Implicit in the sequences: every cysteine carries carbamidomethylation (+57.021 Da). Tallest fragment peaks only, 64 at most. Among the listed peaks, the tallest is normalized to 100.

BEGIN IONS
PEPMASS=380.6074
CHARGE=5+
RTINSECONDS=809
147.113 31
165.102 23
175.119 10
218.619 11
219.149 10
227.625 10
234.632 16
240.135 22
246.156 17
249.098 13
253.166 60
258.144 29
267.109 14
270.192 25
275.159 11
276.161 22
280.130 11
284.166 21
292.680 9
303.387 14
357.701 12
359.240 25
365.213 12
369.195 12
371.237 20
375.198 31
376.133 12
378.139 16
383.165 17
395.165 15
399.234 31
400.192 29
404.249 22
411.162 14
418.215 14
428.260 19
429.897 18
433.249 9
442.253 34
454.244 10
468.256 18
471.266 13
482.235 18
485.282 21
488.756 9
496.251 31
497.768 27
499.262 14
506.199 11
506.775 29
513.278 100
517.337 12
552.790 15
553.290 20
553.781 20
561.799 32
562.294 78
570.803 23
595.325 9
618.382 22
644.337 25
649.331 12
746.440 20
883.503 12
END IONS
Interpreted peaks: y1 +K at 147.113, y3 +KE at 404.249, y4 +L at 517.337, y5 +T at 618.382, y6 +Q at 746.440, y7 +H at 883.503, y7++ at 442.253, y8++ +E at 506.775, y9++ +Q at 570.803, y10++ +F at 644.337, y10+++ at 429.897, b2 +LR at 270.192, b3 +E at 399.234, b4 +N at 513.278, b12+++ at 499.262, y2-H2O at 258.144, y6-NH3++ at 365.213, y7-H2O++ at 433.249, y8-H2O++ at 497.768, y9-H2O++ at 561.799, y9-NH3++ at 562.294, b2-NH3 at 253.166, b4-NH3 at 496.251, b5-NH3 at 595.325, a3 at 371.237, a4 at 485.282, internal EH-H2O at 249.098, internal EH at 267.109, internal QEH at 395.165, internal REN at 400.192
ID: LRENVFQEHQTLKEK
Estimated probability: 99%
Mods: none | Chemical formula: C83H135N25O26 | Share of listed intensity explained: 61% | Bonds covered: 12 of 14 | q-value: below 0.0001 | Species: Homo sapiens | Order not shown by the fragments: L1-R2, K13-E14

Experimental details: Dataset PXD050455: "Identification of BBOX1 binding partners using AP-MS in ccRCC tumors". The origin of the sample is Homo sapiens. Sample details: material: cell-derived xenograft tumor; extract: HA-agarose immunoprecipitate, tryptic digest. The digestion used trypsin. These are HCD spectra acquired on Q Exactive HF.